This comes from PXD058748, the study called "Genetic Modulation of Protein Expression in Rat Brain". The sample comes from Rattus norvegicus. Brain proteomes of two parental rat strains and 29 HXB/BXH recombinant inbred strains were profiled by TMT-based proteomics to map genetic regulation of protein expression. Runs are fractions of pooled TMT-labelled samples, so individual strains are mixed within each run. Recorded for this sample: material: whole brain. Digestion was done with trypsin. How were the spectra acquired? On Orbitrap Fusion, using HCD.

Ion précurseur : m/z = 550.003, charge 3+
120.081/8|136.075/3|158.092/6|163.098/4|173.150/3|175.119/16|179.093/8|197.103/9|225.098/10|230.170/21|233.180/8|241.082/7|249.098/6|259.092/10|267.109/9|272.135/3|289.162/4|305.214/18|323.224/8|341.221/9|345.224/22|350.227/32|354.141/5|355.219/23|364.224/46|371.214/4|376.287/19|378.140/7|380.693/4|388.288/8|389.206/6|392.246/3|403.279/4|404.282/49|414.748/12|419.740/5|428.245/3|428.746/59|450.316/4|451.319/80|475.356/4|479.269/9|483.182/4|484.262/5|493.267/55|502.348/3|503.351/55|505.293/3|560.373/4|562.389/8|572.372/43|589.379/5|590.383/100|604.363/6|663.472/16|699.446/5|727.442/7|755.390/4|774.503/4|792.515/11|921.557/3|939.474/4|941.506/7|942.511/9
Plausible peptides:
#1 (+304.21)-VVSHEEIVK(+304.21) | confident, 99%
Formula: C62[13C]14H128N14[15N]4O21 | Calculated monoisotopic mass: 1646.9853 Da | Explained intensity: 72% | Backbone bonds with an ion: 7 of 8 | Order taken from the database: I7-V8
Explained peaks: b3 (590.38) | y1 (451.32) | b5^2 (428.75) | b6^2 (493.27) | b2 (503.35) | b1 (404.28) | b4^2 (364.22) | b3-H2O (572.37) | b4-H2O^2 (355.22) | a1 (376.29) | cleaved tag (305.21) | y3 (663.47) | y4 (792.52) | int EE (259.09) | int SH (225.10) | int SH-CO (197.10) | int HE (267.11) | a3 (562.39) | int EE-H2O (241.08) | b4 (727.44) | int HE-H2O (249.10) | b6-H2O^2 (484.26) | a4 (699.45) | int SHE (354.14) | b5-H2O^2 (419.74) | a2 (475.36) | y4-H2O (774.50) | int SHEE (483.18) | y5 (921.56)